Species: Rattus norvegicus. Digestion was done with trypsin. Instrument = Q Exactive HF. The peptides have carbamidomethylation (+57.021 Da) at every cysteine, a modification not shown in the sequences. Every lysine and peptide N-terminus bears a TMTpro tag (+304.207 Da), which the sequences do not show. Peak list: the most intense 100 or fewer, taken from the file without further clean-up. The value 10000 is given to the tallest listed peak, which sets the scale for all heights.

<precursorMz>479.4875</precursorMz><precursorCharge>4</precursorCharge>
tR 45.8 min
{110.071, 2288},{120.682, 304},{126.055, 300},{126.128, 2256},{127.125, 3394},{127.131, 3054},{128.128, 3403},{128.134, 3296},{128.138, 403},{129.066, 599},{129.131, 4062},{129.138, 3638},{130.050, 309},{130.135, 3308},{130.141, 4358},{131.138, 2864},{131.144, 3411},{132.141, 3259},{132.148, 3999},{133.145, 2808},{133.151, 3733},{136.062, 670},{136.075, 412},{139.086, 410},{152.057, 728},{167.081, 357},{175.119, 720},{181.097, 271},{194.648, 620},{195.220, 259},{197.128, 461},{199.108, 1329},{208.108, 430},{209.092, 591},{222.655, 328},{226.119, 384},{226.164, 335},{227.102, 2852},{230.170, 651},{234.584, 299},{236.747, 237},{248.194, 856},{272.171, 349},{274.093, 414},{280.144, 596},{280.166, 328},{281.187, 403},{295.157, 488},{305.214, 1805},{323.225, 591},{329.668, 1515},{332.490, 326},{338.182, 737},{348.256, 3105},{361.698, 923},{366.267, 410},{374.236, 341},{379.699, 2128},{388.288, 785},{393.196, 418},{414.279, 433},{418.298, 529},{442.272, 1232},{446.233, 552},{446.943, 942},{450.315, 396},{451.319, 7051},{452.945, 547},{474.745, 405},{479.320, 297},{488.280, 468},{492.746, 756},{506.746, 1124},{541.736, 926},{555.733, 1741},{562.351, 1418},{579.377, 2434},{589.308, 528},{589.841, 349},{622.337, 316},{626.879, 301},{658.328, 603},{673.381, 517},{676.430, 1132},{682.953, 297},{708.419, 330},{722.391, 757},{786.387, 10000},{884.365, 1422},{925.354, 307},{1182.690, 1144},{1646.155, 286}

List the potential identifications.
HM[+15.9949]S[+79.9663]QPEPEQK
Chance of being right: 0.99

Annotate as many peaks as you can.
786.387 b4-98; 451.319 y1; 130.141 tag reporter; 129.131 tag reporter; 132.148 tag reporter; 133.151 tag reporter; 129.138 tag reporter; 131.144 tag reporter; 128.128 tag reporter; 127.125 tag reporter; 130.135 tag reporter; 128.134 tag reporter; 132.141 tag reporter; 127.131 tag reporter; 131.138 tag reporter; 227.102 int. PE; 133.145 tag reporter; 579.377 y2; 110.071 imm. H; 126.128 tag reporter; 305.214 whole tag; 555.733 b6^2; 329.668 b3-98^2; 884.365 b4; 562.351 y2-17; 199.108 int. PE-28; 442.272 b1; 506.746 b6-98^2; 658.328 b3-98; 209.092 int. PE-18; 589.308 b2; 295.157 b2^2; 414.279 a1; 128.138 tag reporter; 226.119 int. QP; 226.164 y1^2; 708.419 y3

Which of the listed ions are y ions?
y1, y2 and y3.

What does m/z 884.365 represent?
m/z 884.365, ion b4, the first 4 residues (HMSQ), charge 1+.

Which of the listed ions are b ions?
b1, b2, b4 and b6.